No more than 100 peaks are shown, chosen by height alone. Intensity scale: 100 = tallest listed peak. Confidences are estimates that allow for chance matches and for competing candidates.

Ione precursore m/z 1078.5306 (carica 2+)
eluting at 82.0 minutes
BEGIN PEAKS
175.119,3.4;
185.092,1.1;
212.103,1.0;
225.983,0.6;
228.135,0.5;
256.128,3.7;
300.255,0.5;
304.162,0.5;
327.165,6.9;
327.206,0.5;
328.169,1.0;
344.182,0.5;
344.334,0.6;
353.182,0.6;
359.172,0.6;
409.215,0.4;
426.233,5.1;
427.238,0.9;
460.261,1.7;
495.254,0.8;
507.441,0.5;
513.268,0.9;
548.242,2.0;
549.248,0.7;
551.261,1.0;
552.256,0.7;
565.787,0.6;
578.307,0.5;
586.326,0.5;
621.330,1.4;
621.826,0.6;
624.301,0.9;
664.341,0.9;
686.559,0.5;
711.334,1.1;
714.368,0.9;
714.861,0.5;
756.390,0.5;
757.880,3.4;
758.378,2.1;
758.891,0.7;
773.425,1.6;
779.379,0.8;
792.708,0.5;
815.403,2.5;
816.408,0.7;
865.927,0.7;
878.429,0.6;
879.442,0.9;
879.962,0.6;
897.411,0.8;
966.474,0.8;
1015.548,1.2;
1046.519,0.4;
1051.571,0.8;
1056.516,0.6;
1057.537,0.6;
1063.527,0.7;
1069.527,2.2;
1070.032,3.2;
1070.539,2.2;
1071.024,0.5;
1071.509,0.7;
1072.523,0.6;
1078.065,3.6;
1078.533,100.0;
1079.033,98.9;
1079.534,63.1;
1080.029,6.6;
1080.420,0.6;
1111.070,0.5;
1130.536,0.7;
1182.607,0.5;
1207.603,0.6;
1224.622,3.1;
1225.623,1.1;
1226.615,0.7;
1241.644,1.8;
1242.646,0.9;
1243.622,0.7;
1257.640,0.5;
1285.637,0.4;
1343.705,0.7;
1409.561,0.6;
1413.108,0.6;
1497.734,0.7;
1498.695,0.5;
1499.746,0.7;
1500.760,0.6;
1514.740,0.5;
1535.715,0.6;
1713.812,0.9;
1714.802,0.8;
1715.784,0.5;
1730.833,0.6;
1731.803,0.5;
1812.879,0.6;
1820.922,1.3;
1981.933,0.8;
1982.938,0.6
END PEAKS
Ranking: {"(ac)-AAAAVSESWPELELAERER": "99%"}
Mods: acetylation on the N-terminus | Chemical formula: C93H146N26O33 | Error: -3.7 ppm | Bond coverage: 13 of 18 | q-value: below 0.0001 | From protein: Leucine-rich repeat-containing protein 47 (LRRC47, Q8N1G4) | Taxon: Homo sapiens | Order not shown by the fragments: A1-A2, P10-E11, L12-E13, L14-E16
Assigned peaks:
1078.533: precursor^2
1079.033: precursor^2+i
1079.534: precursor^2+2i
327.165: b_4
1080.029: precursor^2+3i
426.233: b_5
256.128: b_3
757.880: y_12^2
175.119: y_1
1070.032: precursor-NH3^2
1224.622: y_10-NH3
1070.539: precursor-NH3^2+i
1069.527: precursor-H2O^2
758.378: y_12^2+i
1241.644: y_10
460.261: y_3
773.425: y_6
621.330: y_10^2
1015.548: y_8
1225.623: y_10-NH3+i
711.334: b_8-H2O
185.092: b_2
328.169: b_4+i
624.301: b_7-H2O
714.368: y_11^2
1242.646: y_10+i
513.268: b_6
427.238: b_5+i
1713.812: y_14-NH3
1714.802: y_14-NH3+i
1981.933: b_18
495.254: b_6-H2O
897.411: b_9-H2O
865.927: y_14^2
1497.734: y_12-NH3
1730.833: y_14
1812.879: y_15-NH3
1982.938: b_18+i
304.162: y_2
1514.740: y_12
228.135: a_3
756.390: y_6-NH3

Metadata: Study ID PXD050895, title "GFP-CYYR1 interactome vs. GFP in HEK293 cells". Sample origin: Homo sapiens. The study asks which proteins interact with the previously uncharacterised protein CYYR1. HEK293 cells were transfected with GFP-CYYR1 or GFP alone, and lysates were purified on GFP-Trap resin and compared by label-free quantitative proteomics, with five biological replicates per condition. Experimental condition: strain: HEK293; material: cell lysate; extract: GFP-Trap affinity pull-down. Peptides were produced with trypsin as the protease. The measurements used Q Exactive HF-X as the mass spectrometer and HCD for fragmentation.